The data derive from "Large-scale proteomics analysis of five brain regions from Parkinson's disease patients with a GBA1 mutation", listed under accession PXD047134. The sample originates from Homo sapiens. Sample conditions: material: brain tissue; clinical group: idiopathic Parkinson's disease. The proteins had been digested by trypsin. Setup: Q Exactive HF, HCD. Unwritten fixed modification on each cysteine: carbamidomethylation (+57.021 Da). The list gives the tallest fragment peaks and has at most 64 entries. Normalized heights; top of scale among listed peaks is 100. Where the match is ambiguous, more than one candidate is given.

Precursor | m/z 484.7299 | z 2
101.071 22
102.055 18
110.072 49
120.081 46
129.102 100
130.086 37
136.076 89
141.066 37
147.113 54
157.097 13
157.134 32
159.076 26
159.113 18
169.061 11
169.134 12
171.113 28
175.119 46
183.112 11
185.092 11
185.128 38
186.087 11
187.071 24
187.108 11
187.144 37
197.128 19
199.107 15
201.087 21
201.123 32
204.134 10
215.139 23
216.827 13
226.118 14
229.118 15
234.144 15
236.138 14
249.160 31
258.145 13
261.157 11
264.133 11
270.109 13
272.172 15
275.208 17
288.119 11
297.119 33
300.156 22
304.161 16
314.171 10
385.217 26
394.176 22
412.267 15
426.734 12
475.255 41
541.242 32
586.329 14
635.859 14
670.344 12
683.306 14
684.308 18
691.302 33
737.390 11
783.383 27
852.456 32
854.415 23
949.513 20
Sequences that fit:
* EGQIFCSK: secure, 99%
PTMs: only the fixed ones | Molecular formula: C41H65N11O14S | Precursor error: +2.0 ppm | Bond coverage: 5 of 7 | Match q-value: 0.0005 | Measured neutral mass: 967.445 Da | Order not shown by the fragments: E1-G2, Q3-I4
Peak labels:
101.071	immonium Q
102.055	a1
120.081	immonium F
129.102	y1-H2O
130.086	y1-NH3
147.113	y1
159.076	a2
169.061	b2-H2O
187.071	b2
234.144	y2
297.119	b3-H2O
394.176	y3
541.242	y4